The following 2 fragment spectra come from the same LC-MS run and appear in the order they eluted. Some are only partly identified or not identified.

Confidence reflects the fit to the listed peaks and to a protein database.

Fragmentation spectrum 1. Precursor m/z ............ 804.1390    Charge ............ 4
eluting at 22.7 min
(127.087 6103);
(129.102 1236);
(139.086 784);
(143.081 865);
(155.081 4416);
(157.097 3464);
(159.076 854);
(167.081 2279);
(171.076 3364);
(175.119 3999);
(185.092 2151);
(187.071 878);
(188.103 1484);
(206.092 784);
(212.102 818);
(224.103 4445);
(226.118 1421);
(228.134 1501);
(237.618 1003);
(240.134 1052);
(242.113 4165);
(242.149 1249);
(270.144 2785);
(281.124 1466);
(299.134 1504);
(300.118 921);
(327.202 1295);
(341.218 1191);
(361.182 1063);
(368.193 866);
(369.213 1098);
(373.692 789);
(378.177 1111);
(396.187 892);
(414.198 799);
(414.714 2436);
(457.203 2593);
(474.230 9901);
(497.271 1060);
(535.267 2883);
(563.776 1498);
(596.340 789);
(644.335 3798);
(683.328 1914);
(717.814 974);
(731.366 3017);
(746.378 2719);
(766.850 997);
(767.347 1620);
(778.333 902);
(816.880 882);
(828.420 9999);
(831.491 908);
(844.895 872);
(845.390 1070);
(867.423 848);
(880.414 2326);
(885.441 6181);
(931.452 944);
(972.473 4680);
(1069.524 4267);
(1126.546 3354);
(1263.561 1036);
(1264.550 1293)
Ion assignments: a2+ (127.087); int GV-CO (129.102); int P[Oxidation]G-CO (143.081); b2+ (155.081); int GV (157.097); int GT (159.076); int PS-H2O (167.081); int P[Oxidation]G (171.076); y1+ (175.119); int PS (185.092); int GE (187.071); b3-H2O+ (224.103); int AGP (226.118); int VGA (228.134); y4++ (237.618); b3+ (242.113); int P[Oxidation]GV (270.144); b4-H2O+ (281.124); b4+ (299.134); int GEP[Oxidation] (300.118); int VVGA (327.202); y3+ (361.182); a5+ (368.193); int P[Oxidation]GVV (369.213); b5-H2O+ (378.177); b5+ (396.187); y8++ (414.714); y4-NH3+ (457.203); y4+ (474.230); int P[Oxidation]GVVGA (497.271); y11++ (535.267); y12++ (563.776); y6+ (644.335); y7+ (731.366); b17++ (766.850); b17++ isotope (767.347); b9+ (778.333); y8+ (828.420); b19++ (844.895); b19++ isotope (845.390); y9-H2O+ (867.423); b20++ (880.414); y9+ (885.441); y10+ (972.473); y11+ (1069.524); y12+ (1126.546); b14+ (1263.561)
Hits:
#1 GPSGPP[Oxidation]GPDGNKGEP[Oxidation]GVVGAVGTAGPSGPSGLP[Oxidation]GER (moderate)
Measured neutral mass: 3212.527 Da

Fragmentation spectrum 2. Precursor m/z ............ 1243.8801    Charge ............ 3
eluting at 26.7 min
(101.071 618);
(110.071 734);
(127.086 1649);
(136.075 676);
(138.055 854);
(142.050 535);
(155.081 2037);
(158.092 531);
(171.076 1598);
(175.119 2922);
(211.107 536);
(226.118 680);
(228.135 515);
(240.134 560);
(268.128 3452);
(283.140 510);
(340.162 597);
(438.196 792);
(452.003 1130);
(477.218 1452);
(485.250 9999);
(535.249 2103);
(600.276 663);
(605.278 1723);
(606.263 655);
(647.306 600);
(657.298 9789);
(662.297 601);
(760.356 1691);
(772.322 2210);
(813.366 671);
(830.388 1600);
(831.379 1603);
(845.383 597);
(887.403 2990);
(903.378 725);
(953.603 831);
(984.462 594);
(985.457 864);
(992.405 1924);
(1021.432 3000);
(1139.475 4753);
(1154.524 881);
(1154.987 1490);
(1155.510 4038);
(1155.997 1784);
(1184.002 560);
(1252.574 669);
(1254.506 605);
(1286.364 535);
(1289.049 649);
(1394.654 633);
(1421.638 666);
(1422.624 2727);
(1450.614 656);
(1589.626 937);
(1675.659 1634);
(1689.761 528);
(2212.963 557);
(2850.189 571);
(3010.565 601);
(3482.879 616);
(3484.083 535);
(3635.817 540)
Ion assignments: Q immonium (101.071); H immonium (110.071); a2+ (127.086); Y immonium (136.075); b2+ (155.081); y1-NH3+ (158.092); int P[Oxidation]G (171.076); y1+ (175.119); int PP[Oxidation] (211.107); int PQ (226.118); int GPP[Oxidation] (268.128); b3+ (283.140); b4+ (340.162); int P[Oxidation]GPP[Oxidation]G (438.196); b5+ (477.218); y3+ (485.250); int PP[Oxidation]GPP[Oxidation]G (535.249); y4+ (600.276); b6+ (605.278); y5+ (657.298); b7+ (662.297); y6+ (772.322); b9-NH3+ (813.366); b9+ (830.388); b10+ (887.403); b11+ (984.462); y8+ (992.405); y19++ (1021.432); y9+ (1139.475); b13+ (1154.524); y22++ (1154.987); y10+ (1254.506); b16+ (1421.638); y29++ (1450.614); y15+ (1675.659)
Hits:
#1 GPQGHQGPAGPP[Oxidation]GPP[Oxidation]GP[Oxidation]PGP[Oxidation]PGVSGGGYDFGYDGDFYR (very low)
#2 GPQGHQGPAGPP[Oxidation]GP[Oxidation]PGPP[Oxidation]GP[Oxidation]PGVSGGGYDFGYDGDFYR (very low)
#3 GPQGHQGPAGPP[Oxidation]GP[Oxidation]PGP[Oxidation]PGPP[Oxidation]GVSGGGYDFGYDGDFYR (very low)
Positional isomers that this scan does not fully resolve.
Measured neutral mass: 3728.618 Da

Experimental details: Sample origin: Homo sapiens. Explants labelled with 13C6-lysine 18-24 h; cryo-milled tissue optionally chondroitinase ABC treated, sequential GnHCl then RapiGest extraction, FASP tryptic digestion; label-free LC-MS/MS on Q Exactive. Experimental condition: material: normal palmar fascia explant tissue; clinical group: normal (carpal tunnel surgery control). The proteins were cleaved with trypsin. Measured on Q Exactive.